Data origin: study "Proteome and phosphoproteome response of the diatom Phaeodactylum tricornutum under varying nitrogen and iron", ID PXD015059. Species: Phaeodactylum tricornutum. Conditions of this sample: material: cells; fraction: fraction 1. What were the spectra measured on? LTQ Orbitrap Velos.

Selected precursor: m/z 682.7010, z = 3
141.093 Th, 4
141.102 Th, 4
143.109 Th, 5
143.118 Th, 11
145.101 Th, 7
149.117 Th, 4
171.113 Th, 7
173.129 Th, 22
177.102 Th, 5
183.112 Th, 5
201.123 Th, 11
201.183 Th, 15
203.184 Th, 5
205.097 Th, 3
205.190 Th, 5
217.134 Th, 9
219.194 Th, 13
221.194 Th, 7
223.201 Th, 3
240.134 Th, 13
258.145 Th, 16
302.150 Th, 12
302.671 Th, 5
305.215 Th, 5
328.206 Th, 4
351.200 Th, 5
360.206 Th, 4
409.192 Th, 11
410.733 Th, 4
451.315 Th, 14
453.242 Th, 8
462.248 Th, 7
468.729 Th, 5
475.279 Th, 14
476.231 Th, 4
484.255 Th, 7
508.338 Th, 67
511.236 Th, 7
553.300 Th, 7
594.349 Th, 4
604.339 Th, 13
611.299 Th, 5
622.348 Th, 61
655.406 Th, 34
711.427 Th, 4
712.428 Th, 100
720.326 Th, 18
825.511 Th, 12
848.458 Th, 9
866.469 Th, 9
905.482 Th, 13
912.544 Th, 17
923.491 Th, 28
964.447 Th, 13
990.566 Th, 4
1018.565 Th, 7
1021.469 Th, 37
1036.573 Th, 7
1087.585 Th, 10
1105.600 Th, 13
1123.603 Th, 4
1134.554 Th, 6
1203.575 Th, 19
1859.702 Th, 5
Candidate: [iTRAQ8plex]-ST[Phospho]FPFGISLGFGK[iTRAQ8plex] - 0.50 or [iTRAQ8plex]-S[Phospho]TFPFGISLGFGK[iTRAQ8plex] - 0.45
Labelled peaks (first sequence): 451.315 (y1+ +K[iTRAQ8plex]) | 508.338 (y2+ +G) | 655.406 (y3+ +F) | 328.206 (y3++) | 712.428 (y4+ +G) | 825.511 (y5+ +L) | 912.544 (y6+ +S) | 720.326 (b3+ +[iTRAQ8plex]-ST[Phospho]F) | 964.447 (b5+ +PF) | 1021.469 (b6+ +G) | 1134.554 (b7+ +I) | 475.279 (b2-H3PO4+) | 622.348 (b3-H3PO4+) | 866.469 (b5-H3PO4+) | 923.491 (b6-H3PO4+) | 1036.573 (b7-H3PO4+) | 1123.603 (b8-H3PO4+) | 1203.575 (b8-H2O+) | 143.118 (internal-GI-CO) | 171.113 (internal-GI) | 173.129 (internal-IS-CO) | 177.102 (internal-FG-CO) | 183.112 (internal-IS-H2O) | 201.123 (internal-IS) | 205.097 (internal-FG) | 240.134 (internal-GIS-H2O) | 258.145 (internal-GIS) | 302.150 (internal-PFG) | 305.215 (whole tag)